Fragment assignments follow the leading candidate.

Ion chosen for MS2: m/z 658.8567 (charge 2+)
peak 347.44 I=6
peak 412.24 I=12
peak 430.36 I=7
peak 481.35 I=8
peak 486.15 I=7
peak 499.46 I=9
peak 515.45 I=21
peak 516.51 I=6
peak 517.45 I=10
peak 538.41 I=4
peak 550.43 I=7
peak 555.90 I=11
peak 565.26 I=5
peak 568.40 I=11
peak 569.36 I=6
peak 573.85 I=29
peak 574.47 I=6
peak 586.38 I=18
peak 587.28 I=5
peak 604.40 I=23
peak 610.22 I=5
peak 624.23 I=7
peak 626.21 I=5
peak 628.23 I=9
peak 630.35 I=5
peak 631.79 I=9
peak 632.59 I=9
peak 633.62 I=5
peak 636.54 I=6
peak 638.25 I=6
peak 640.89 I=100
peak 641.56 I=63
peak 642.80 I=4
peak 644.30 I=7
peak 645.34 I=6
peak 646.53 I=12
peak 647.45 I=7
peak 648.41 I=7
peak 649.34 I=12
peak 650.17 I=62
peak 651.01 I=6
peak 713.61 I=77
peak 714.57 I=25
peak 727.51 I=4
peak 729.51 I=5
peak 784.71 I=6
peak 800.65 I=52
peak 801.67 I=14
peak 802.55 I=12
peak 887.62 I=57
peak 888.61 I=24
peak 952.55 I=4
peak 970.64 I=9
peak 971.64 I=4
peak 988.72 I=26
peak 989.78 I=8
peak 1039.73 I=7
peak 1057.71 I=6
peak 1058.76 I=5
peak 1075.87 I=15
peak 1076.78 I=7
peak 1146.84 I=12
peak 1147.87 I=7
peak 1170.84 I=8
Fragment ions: 347.44 -> y3; 515.45 -> y5; 713.61 -> y7; 800.65 -> y8; 887.62 -> y9; 988.72 -> y10; 1075.87 -> y11; 1146.84 -> y12; 430.36 -> b5; 517.45 -> b6; 604.40 -> b7; 970.64 -> b11; 1170.84 -> b13; 499.46 -> b6-H2O; 586.38 -> b7-H2O; 952.55 -> b11-H2O; 1039.73 -> b12-H2O; 650.17 -> precursor-H2O^2+; 516.51 -> y5 iso1; 587.28 -> b7-H2O iso1; 714.57 -> y7 iso1; 801.67 -> y8 iso1; 888.61 -> y9 iso1; 989.78 -> y10 iso1; 1076.78 -> y11 iso1; 1147.87 -> y12 iso1
Likeliest peptide: AVASTSSPTPASLK - 0.99
Modified residues: none; Chemical formula: C56H97N15O21; Calculated mass: 1315.6983 Da; Share of listed intensity explained: 54%; Measured neutral mass: 1315.699 Da

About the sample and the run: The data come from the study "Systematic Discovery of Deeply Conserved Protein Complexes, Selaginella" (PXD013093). Organism: Selaginella moellendorffii. The sample: run type: fraction series; material: green tissue; extract: native protein extract, size exclusion chromatography; fraction: SEC fraction 05. The enzyme used for digestion was trypsin. Recorded on Orbitrap Fusion Lumos. Expect fragment mass errors of up to 0.5 m/z.